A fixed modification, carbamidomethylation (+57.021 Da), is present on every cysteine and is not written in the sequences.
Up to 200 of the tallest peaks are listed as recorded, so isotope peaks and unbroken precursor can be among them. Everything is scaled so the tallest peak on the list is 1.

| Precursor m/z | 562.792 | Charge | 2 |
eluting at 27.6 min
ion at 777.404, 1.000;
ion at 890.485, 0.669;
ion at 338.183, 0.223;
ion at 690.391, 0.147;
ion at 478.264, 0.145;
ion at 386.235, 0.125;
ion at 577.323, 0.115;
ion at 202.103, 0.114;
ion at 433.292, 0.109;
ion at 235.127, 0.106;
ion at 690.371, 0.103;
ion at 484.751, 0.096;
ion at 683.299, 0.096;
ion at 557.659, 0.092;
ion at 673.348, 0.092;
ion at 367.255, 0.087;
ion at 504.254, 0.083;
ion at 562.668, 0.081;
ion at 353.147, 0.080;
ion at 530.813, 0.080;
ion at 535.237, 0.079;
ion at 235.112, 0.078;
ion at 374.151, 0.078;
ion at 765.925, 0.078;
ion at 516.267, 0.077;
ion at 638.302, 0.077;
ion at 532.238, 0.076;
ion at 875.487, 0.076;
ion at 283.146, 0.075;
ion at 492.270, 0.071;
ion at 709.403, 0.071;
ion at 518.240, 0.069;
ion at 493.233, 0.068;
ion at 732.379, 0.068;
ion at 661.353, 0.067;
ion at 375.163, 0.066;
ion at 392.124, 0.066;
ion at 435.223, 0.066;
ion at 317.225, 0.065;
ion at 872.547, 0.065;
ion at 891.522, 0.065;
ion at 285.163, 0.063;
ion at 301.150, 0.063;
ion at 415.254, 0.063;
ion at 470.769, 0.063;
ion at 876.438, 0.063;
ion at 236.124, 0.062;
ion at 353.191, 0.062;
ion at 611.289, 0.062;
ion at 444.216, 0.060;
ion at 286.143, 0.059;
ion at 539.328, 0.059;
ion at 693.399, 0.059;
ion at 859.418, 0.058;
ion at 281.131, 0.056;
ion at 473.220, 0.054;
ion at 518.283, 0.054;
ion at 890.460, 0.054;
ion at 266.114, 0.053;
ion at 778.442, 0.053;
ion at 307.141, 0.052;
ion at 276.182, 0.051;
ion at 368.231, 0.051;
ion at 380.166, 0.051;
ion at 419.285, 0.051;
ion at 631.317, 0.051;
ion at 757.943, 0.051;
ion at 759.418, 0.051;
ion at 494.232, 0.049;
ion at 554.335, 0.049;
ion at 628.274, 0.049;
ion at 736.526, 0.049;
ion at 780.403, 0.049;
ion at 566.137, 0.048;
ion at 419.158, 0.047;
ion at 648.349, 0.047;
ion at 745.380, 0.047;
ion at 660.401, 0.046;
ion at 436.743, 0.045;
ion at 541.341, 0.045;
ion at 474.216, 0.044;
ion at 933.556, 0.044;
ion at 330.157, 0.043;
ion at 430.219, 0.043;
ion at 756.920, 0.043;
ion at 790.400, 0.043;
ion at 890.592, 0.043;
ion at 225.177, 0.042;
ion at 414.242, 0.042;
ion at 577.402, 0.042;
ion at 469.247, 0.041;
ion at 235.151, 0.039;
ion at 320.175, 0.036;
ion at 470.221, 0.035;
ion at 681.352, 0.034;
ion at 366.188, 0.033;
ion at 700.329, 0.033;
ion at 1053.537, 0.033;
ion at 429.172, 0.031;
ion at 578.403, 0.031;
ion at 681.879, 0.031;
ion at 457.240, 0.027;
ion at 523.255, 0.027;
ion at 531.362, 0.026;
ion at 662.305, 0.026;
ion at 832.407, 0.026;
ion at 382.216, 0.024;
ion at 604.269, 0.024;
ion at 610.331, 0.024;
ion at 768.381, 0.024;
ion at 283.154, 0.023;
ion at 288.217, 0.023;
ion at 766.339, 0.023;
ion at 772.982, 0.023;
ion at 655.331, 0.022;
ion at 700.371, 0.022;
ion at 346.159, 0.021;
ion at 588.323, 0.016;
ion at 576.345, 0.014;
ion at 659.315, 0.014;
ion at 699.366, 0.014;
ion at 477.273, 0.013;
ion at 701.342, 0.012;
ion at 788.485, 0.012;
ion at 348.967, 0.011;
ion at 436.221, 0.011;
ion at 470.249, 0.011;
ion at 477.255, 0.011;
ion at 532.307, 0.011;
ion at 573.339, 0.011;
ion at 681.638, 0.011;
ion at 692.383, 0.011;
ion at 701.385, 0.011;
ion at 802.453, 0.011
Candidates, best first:
* AYLSNVCVAK (confidence 90%)
PTMs: only the fixed ones | Formula: C49H81N13O15S | Calculated mass: 1123.5696 Da | Cleavages seen: 6 of 9 | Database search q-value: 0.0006
Ion assignments:
* 235.112 = b2
* 317.225 = y3
* 374.151 = int NVC
* 414.242 = int LSNV
* 430.219 = int VCVA
* 435.223 = b4
* 436.743 = y8-H2O 2+
* 473.220 = int NVCV
* 477.255 = y4
* 518.283 = y9-H2O 2+
* 532.238 = b5-NH3
* 631.317 = b6-NH3
* 648.349 = b6
* 673.348 = y6-NH3
* 690.371 = y6
* 777.404 = y7
* 890.485 = y8
* 1053.537 = y9

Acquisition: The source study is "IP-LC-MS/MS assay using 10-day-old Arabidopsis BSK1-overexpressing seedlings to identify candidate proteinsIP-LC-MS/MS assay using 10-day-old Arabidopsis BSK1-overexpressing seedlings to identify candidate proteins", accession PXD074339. The sample was obtained from Arabidopsis thaliana. The sample: material: seedlings; time: 10 days; extract: anti-GFP immunoprecipitation. Protease: trypsin. Data were collected with CID fragmentation on timsTOF Pro.